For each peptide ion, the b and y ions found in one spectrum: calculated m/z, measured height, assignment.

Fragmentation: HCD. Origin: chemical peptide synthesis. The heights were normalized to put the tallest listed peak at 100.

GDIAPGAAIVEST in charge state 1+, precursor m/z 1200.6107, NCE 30
994.520 = 5 <b11>;
915.478 = 7 <y10>;
865.478 = 21 <b10>;
844.441 = 100 <y9>;
766.409 = 43 <b9>;
653.325 = 84 <b8>;
619.330 = 4 <y6>;
582.288 = 46 <b7>;
548.293 = 2 <y5>;
511.251 = 4 <b6>;
454.230 = 9 <b5>;
435.209 = 4 <y4>;
357.177 = 20 <b4>;
336.140 = 4 <y3>;
286.140 = 29 <b3>;
207.098 = 2 <y2>

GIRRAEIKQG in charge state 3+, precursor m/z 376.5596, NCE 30
462.791 = 100 <b8++>;
445.277 = 5 <y4>;
398.743 = 35 <b7++>;
342.201 = 88 <b6++>;
332.193 = 2 <y3>;
327.214 = 2 <b3>;
277.680 = 1 <b5++>;
242.161 = 5 <b4++>;
204.098 = 3 <y2>;
171.113 = 1 <b2>

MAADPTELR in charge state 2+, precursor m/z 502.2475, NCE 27
872.447 = 34 <y8>;
801.410 = 67 <y7>;
730.373 = 28 <y6>;
615.346 = 100 <y5>;
518.293 = 3 <y4>;
436.727 = 1 <y8++>;
389.149 = 18 <b4>;
365.690 = 3 <y6++>;
308.177 = 16 <y5++>;
288.203 = 6 <y2>;
274.122 = 15 <b3>;
203.085 = 51 <b2>;
175.119 = 2 <y1>

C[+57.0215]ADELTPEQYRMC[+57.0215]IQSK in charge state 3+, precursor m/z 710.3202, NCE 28
1439.677 = 9 <y11>;
984.961 = 14 <y16++>;
949.443 = 82 <y15++>;
891.929 = 29 <y14++>;
827.408 = 46 <y13++>;
770.866 = 83 <y12++>;
720.342 = 100 <y11++>;
690.276 = 4 <b6>;
671.816 = 1 <y10++>;
607.294 = 6 <y9++>;
589.229 = 6 <b5>;
476.145 = 17 <b4>;
475.287 = 1 <y4>;
362.203 = 5 <y3>;
347.102 = 30 <b3>;
234.145 = 11 <y2>;
232.075 = 34 <b2>;
147.113 = 7 <y1>